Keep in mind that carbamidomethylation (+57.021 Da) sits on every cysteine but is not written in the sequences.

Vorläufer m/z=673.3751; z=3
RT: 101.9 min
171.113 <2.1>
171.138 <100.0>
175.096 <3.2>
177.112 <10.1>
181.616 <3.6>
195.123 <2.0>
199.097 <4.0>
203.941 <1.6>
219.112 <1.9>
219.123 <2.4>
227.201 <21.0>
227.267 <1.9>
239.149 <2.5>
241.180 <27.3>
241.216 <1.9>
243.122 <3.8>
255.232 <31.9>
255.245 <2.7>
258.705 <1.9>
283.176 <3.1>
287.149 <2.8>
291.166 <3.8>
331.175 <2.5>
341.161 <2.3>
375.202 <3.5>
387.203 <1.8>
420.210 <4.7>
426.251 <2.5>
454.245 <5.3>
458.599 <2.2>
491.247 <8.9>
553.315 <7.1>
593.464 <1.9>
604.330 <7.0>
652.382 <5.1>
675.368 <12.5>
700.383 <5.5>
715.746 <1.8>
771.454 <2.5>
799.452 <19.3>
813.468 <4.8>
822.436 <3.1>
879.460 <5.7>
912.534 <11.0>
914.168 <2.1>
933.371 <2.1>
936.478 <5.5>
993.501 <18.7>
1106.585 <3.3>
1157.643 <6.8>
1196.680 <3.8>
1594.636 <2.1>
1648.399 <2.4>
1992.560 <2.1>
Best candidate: VPWGLVFLLGGGFALAEGSK
Reliability: 0.99
Lower-ranked matches: n/a
Molecular formula: C98H148N22O24
Mass error: -0.1 ppm
Share of listed intensity explained: 33%
Bonds covered: 13 of 19
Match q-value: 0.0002
Protein match: Protein I'm not dead yet (Indy, Q9VVT2)
Position in protein: 421-440
Taxon: Drosophila melanogaster
Observed mass: 2017.103 Da
Peak identities:
y3	291.166
PWG internal	341.161
y4	420.210
PWGL internal	454.245
y5	491.247
b5	553.315
y6	604.330
b6	652.382
y7	675.368
PWGLVF internal	700.383
a7	771.454
b7	799.452
y8	822.436
y9	879.460
b8	912.534
y10	936.478
y11	993.501
y12	1106.585
b12	1196.680

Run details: Taxonomy: Drosophila melanogaster. Digested with trypsin. The peptide ions were fragmented by HCD; the mass spectrometer was Orbitrap Eclipse.